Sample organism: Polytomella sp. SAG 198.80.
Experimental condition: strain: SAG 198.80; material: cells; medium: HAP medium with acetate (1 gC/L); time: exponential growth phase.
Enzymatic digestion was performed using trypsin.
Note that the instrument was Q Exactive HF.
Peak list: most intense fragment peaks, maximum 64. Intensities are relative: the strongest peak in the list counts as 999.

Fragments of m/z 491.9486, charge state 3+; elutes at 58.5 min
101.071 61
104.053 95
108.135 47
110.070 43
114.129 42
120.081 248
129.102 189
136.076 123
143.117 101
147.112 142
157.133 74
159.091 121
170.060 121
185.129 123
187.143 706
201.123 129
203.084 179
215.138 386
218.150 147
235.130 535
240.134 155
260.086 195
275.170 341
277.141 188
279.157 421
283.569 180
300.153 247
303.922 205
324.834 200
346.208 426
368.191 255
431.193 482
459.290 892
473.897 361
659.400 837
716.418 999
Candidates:
1. TLMALDLGSLIAGAK, probability 0.99
Mods: none
Share of listed intensity explained: 64%
Cleavages seen: 8 of 14
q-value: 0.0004
Peak assignments: imm M at 104.053 | y1-H2O+ at 129.102 | y1+ at 147.112 | int AL-CO at 157.133 | int AL at 185.129 | a2+ at 187.143 | y2-NH3+ at 201.123 | int MA at 203.084 | b2+ at 215.138 | y2+ at 218.150 | y3+ at 275.170 | int ALD at 300.153 | y4+ at 346.208 | int MALD at 431.193 | y5+ at 459.290 | y7+ at 659.400 | y8+ at 716.418